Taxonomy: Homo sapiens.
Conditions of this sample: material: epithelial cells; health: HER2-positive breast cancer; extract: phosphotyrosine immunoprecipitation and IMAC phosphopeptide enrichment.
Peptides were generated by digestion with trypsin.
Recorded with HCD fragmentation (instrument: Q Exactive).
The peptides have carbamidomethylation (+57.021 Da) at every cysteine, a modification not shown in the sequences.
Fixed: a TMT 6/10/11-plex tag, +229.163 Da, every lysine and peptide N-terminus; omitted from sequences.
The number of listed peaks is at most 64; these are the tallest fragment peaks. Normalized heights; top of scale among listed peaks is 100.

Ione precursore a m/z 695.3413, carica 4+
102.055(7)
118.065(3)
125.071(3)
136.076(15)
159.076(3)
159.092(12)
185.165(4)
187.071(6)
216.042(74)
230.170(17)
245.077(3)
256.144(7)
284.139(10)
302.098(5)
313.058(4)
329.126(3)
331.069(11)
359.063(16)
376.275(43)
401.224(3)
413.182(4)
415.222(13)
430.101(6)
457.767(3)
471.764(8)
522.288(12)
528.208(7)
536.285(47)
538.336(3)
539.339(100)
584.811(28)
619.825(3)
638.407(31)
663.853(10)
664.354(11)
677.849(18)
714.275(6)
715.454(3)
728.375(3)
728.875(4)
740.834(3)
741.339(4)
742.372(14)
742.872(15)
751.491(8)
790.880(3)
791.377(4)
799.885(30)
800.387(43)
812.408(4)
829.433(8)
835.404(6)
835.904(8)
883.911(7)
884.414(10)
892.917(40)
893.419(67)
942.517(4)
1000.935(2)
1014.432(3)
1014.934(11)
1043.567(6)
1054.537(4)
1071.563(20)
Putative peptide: GREGAEIEPWEDADY(+79.97)LVYK
P(correct): 99%
Runners-up: nothing close
Mods: phosphorylation on Y15
Monoisotopic mass: 2777.3355 Da
Precursor error: +0.2 ppm
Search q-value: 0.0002
From protein: USP6 N-terminal-like protein (USP6NL, Q92738)
Species: Homo sapiens
Neutral mass: 2777.336 Da
Peak annotations:
mz,ion
376.275,y1 +K
539.339,y2 +Y
638.407,y3 +V
751.491,y4 +L
829.433,b6
415.222,b6++
942.517,b7 +I
471.764,b7++
1071.563,b8 +E
536.285,b8++
584.811,b9++ +P
677.849,b10++ +W
742.372,b11++ +E
799.885,b12++ +D
835.404,b13++ +A
892.917,b14++ +D
1014.432,b15++ +Y(+79.97)
812.408,b6-NH3
1054.537,b8-NH3
790.880,b12-H2O++
791.377,b12-NH3++
883.911,b14-H2O++
1043.567,a8
159.076,int(EG-CO)
187.071,int(EG)
245.077,int(ED)
256.144,int(PW-CO)
284.139,int(PW)
302.098,int(DAD)
331.069,int(DY(+79.97)-CO)
359.063,int(DY(+79.97))
413.182,int(EPW)
430.101,int(ADY(+79.97))
528.208,int(PWED)
714.275,int(PWEDAD)
102.055,E immonium
136.076,Y immonium
159.092,W immonium
216.042,Y(ph) immonium
230.170,intact tag
742.872,b11++ isotope
800.387,b12++ isotope
835.904,b13++ isotope
884.414,b14-H2O++ isotope
893.419,b14++ isotope